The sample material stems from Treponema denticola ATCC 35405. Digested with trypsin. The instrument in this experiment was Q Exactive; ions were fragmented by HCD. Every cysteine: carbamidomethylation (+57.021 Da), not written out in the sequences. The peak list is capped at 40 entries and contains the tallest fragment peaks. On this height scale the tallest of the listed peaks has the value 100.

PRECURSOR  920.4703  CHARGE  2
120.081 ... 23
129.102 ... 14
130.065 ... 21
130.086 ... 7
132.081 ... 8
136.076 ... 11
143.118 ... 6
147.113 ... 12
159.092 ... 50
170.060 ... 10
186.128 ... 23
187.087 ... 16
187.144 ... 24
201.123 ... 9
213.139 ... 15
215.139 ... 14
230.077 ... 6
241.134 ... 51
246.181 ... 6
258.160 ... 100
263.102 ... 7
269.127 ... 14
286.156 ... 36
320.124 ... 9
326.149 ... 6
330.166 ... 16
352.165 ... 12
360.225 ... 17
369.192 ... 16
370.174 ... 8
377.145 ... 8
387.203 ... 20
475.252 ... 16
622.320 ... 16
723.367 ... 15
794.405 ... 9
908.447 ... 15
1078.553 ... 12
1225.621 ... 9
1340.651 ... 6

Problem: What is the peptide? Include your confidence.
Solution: WVTLDFGINATFDNVK
Est. probability: 0.99

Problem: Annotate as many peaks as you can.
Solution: y1 at 147.11, y2 at 246.18, y3 at 360.23, y4 at 475.25, y5 at 622.32, y6 at 723.37, y7 at 794.41, y8 at 908.45, y10 at 1078.55, y11 at 1225.62, y12 at 1340.65, b2 at 286.16, b3 at 387.20, y1-18 at 129.10, y1-17 at 130.09, b3-18 at 369.19, a2 at 258.16, int. TL-28 at 187.14, int. VT at 201.12, int. TL at 215.14, int. DN at 230.08, int. DF at 263.10, int. DFG at 320.12, int. TLD at 330.17, int. FDN at 377.15, immonium F at 120.08, immonium W at 159.09

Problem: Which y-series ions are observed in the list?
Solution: y1, y2, y3, y4, y5, y6, y7, y8, y10, y11 and y12.